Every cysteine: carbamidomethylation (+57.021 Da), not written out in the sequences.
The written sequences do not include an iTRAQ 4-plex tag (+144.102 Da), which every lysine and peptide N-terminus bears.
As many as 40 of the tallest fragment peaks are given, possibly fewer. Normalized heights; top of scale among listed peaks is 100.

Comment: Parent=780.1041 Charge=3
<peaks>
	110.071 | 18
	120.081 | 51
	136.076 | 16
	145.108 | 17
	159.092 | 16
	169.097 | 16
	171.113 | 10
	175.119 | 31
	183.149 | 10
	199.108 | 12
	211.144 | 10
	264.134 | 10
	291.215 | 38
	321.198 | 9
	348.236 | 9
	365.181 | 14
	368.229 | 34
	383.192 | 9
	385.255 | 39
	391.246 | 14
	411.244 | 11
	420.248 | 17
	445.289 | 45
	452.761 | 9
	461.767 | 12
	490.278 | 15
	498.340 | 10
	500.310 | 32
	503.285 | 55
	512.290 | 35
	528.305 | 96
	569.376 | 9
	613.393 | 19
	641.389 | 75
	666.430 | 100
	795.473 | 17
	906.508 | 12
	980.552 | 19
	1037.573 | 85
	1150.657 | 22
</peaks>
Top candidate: VFHLPTTTFIGGQEPALPLR
Match probability: 99%
Not ruled out: none in contention
Modifications: only the fixed ones; Elemental formula: C107[13C]3H172N27[15N]O28; Monoisotopic mass: 2337.2967 Da; Mass error: -2.7 ppm; Bond coverage: 13 of 19; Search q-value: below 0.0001; Protein match: 2-oxoglutarate dehydrogenase complex component E1 (Ogdh, Q60597); Protein's organism: Mus musculus; Measured neutral mass: 2337.290 Da; Order taken from the database: V1-F2, P5-T6, T7-F9, G12-Q13, P18-L19
Peak identities: imm H = 110.071, imm F = 120.081, whole tag = 145.108, int(PA) = 169.097, int(IG) = 171.113, y1 = 175.119, int(LP-CO) = 183.149, int(PT) = 199.108, int(LP) = 211.144, b4²⁺ = 321.198, y3-NH3 = 368.229, y3 = 385.255, b2 = 391.246, b6-H2O²⁺ = 411.244, b6²⁺ = 420.248, b7-H2O²⁺ = 461.767, y4 = 498.340, a3 = 500.310, b8-H2O²⁺ = 512.290, b3 = 528.305, y5 = 569.376, a4 = 613.393, b4 = 641.389, y6 = 666.430, y7 = 795.473, y8-NH3 = 906.508, y9 = 980.552, y10 = 1037.573, y11 = 1150.657

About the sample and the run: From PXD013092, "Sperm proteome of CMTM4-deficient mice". Species of origin: Mus musculus. Sample details: material: sperm; itraq mix: Cmtm4 knockout and wild type. The protein sample was treated with trypsin for digestion. For these measurements the instrument was Q Exactive.